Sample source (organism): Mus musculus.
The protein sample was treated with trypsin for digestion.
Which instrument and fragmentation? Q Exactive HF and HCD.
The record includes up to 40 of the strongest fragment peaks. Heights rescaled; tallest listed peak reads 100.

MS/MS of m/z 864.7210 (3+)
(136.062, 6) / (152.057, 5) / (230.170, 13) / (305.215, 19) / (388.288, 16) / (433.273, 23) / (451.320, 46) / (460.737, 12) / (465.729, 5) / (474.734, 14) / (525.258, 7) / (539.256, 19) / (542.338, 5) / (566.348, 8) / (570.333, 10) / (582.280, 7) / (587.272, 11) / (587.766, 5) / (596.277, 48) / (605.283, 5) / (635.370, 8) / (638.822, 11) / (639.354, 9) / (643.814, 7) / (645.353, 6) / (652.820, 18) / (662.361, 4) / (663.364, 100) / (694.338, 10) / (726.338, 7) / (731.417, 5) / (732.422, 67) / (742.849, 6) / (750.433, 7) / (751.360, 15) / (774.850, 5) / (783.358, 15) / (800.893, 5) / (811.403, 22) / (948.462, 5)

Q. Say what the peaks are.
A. 451.320 = y1 +K[+304.2071], 566.348 = y2 +D, 433.273 = b1 +[+304.2071]-Q, 570.333 = b2 +H, 635.370 = y3-H3PO4, 732.422 = y4-H3PO4, 587.272 = y7-NH3^2, 643.814 = y8-NH3^2, 639.354 = b3-H3PO4, 811.403 = b5-H3PO4, 948.462 = b6-H3PO4, 474.734 = b6-H3PO4^2, 539.256 = b7-H3PO4^2, 596.277 = b8-H3PO4^2, 652.820 = b9-H3PO4^2, 726.338 = b10-H3PO4^2, 783.358 = b11-H3PO4^2, 542.338 = a2, 305.215 = cleaved tag

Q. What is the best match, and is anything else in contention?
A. [+304.2071]-QHS[+79.9663]GDHENLM[+15.9949]NVPS[+79.9663]DK[+304.2071] (prob. 0.99)

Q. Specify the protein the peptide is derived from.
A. Phosphoprotein associated with glycosphingolipid-enriched microdomains 1 (Pag1, Q3U1F9), residues 50 to 65.

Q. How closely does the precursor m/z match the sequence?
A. Theoretical m/z 864.7197; mass error +1.5 ppm.

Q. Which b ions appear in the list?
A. b1 and b2.